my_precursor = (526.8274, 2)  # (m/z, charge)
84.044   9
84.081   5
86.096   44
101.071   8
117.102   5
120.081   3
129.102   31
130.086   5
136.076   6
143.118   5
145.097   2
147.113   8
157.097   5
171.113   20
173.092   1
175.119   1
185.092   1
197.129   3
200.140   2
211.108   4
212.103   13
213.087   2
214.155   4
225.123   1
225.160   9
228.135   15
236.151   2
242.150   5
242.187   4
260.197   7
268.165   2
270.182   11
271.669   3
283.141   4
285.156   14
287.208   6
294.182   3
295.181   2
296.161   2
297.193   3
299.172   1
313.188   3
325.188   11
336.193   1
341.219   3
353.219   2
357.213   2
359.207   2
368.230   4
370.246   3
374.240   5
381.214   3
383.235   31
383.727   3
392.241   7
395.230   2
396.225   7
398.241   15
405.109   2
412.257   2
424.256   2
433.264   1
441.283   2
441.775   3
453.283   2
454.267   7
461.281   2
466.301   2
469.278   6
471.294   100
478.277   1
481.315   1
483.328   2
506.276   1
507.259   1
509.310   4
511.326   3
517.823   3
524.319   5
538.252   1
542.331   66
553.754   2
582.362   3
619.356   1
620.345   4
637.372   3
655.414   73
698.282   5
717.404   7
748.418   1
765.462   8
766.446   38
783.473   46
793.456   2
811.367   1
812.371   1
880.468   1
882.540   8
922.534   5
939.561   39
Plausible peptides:
  IGVQLAPNIK: very high, 99%
Formula: C48H85N13O13
Theoretical neutral mass: 1051.6390 Da
Explained intensity: 81%
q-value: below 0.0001
From protein: PDZ domain-containing protein (KIW84_075429, A0A9D4VWN6)
Species: Pisum sativum
Observed mass: 1051.640 Da
Residues the ladder does not order: none
Ion assignments: 471.29 y4; 655.41 y6; 542.33 y5; 783.47 y7; 86.10 immonium L/I; 939.56 y9; 766.45 y7-NH3; 129.10 y1-H2O; 171.11 b2; 228.14 internal VQ; 398.24 b4; 285.16 internal GVQ; 212.10 internal PN; 325.19 internal PNI; 270.18 b3; 84.04 immonium Q-NH3; 101.07 immonium Q; 882.54 y8; 765.46 a8; 147.11 y1; 454.27 y4-NH3; 396.23 internal LAPN; 392.24 y7²⁺; 260.20 y2; 922.53 y9-NH3; 374.24 y3; 84.08 immonium K-NH3; 157.10 internal GV; 130.09 y1-NH3; 143.12 a2; 242.15 internal QL; 242.19 a3; 214.16 internal QL-CO; 283.14 internal APN; 341.22 internal VQL; 441.78 y8²⁺; 582.36 b6; 370.25 a4; 511.33 b5; 271.67 y5²⁺; 383.73 y7-NH3²⁺; 313.19 internal QLA; 517.82 precursor-H2O²⁺; 381.21 b4-NH3; 793.46 b8; 483.33 a5; 453.28 y4-H2O; 412.26 internal VQLA; 357.21 y3-NH3; 200.14 internal VQ-CO; 433.26 y8-NH3²⁺

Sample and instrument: Taxon: Lathyrus oleraceus. Conditions of this sample: material: chloroplast membrane fraction; extract: sucrose gradient membrane fraction, in-gel tryptic digest. The proteins had been digested by trypsin. These spectra were measured on Orbitrap Eclipse.